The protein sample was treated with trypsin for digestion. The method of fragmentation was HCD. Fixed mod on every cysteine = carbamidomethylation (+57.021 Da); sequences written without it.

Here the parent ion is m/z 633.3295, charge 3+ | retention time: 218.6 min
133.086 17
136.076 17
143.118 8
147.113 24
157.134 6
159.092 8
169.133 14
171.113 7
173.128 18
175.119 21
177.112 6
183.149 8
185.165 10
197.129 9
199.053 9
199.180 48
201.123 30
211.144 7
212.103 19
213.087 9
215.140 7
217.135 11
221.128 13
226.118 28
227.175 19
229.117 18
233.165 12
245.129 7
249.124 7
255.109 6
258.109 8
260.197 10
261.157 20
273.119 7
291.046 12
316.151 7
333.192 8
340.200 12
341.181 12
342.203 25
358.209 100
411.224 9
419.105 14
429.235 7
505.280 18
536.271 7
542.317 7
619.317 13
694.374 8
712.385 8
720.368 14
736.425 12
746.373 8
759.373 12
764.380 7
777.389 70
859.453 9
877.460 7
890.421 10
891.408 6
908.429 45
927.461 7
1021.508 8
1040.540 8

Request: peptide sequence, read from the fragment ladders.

The neutral mass is 1896.967 Da for the 3+ precursor at m/z 633.3295.

From the C-terminus, the y series, with water plus one proton (19.018) as its origin:
y1 147.113: +128.095 = K
y2 261.157: +114.044 = N
y3 358.209: +97.052 = P
y4 505.280: +147.071 = F
y5 619.317: +114.037 = N
y6 720.368: +101.051 = T
y7 777.389: +57.021 = G
y8 908.429: +131.040 = M
y9 1021.508: +113.079 = L/I
Final y -> MH+: 876.47 = a gap of unknown composition

b series, read from the N-terminus, beginning at a proton (1.007):
b2 227.175: +226.168 = perhaps L/I + L/I
b3 342.203: +115.028 = D
b5 542.317: +200.114 = a gap that may be L/I + S, or T + V (this step gives no order)
b? 877.460: +335.143 = a gap of unknown composition

These steps get as far as <gap 226.168>D<gap 200.114><gap 335.143>LMGTNFPNK, leaving the gaps open. Mass does not tell L from I, so L stands for either.

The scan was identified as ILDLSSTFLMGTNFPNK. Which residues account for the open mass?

226.168 Da is IL, whose residues add up to 226.168.
200.114 Da is LS, whose residues add up to 200.116.
335.143 Da is STF, whose residues add up to 335.148.
Total: 1896.966 Da calculated, 1896.967 Da from the precursor.

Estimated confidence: near certain, 98%
Ion assignments: y(3)+ = 358.21; y(7)+ = 777.39; a(2)+ = 199.18; y(8)+ = 908.43; internal LS = 201.12; b(3)+ = 342.20; y(1)+ = 147.11; y(2)+ = 261.16; b(2)+ = 227.18; internal PN = 212.10; y(4)+ = 505.28; internal LD = 229.12; internal LS-CO = 173.13; y(6)+ = 720.37; internal TF-CO = 221.13; y(5)+ = 619.32; y(7)-H2O+ = 759.37; y(3)-NH3+ = 341.18; y(3)-H2O+ = 340.20; internal FP-CO = 217.14; y(8)-H2O+ = 890.42; b(8)-H2O+ = 859.45; y(9)+ = 1021.51; b(7)-H2O+ = 712.39; internal FP = 245.13; internal TF = 249.12; b(8)+ = 877.46; internal GTN = 273.12; internal DLS = 316.15; internal LDLS = 429.24; b(5)+ = 542.32; y(8)-NH3+ = 891.41; internal GTN-H2O = 255.11